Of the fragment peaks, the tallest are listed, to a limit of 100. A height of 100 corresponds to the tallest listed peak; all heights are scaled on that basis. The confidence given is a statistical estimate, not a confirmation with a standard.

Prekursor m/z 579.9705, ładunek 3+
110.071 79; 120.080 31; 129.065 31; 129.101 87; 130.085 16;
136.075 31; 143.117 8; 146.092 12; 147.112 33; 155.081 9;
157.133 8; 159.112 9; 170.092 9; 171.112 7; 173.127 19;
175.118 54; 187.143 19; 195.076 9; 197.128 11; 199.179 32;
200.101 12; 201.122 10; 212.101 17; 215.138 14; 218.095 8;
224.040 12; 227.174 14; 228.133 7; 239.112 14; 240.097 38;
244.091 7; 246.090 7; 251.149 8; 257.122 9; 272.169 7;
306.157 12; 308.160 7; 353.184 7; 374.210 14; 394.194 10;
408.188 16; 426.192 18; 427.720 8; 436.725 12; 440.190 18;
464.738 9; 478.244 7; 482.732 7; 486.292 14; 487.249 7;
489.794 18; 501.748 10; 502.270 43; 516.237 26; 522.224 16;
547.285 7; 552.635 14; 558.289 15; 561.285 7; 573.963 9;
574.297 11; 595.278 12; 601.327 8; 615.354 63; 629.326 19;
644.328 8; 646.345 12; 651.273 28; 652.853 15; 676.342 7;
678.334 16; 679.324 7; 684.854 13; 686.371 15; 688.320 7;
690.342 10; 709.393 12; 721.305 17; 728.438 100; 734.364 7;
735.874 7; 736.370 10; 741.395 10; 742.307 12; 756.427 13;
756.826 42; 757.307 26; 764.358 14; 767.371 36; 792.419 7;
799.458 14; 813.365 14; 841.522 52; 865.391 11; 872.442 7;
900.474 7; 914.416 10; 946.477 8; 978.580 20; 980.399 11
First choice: QQINEM(ox)HLLIQQAR, probability 99%
Modified residues: oxidation on M6 | Formula: C73H124N24O23S | Monoisotopic mass: 1736.8992 Da | Precursor error: -5.5 ppm | Intensity explained: 35% | Bond coverage: 9 of 13 | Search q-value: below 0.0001 | Source protein: Exosome complex component 10 (EXOSC10, Q01780)
Explained peaks: {"110.071": "imm H", "175.118": "y1", "239.112": "b2-H2O", "240.097": "b2-NH3", "257.122": "b2", "353.184": "b3-NH3", "374.210": "y3", "440.190": "b7-H2O++", "489.794": "y8++", "502.270": "y4", "573.963": "prec-H2O+++", "574.297": "prec-NH3+++", "595.278": "b5-H2O", "615.354": "y5", "652.853": "y11-CH4SO++", "676.342": "y11-NH3++", "684.854": "y11++", "709.393": "y12-CH4SO++", "728.438": "y6", "741.395": "y12++", "841.522": "y7", "978.580": "y8"}

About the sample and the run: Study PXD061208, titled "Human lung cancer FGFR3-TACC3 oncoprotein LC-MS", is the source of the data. Sample origin: Homo sapiens. RIPA lysis, anti-FLAG M2 bead immunoprecipitation, FASP trypsin digestion; nanoLC (C18, 60 min gradient) on Orbitrap Exploris 480 with FAIMS (-40/-60 V), DDA HCD, label-free. The sample: strain: A549; material: cell lysate immunoprecipitate; extract: anti-FLAG immunoprecipitation. Protein digestion was performed with trypsin. How were the spectra acquired? On Orbitrap Exploris 480, using HCD.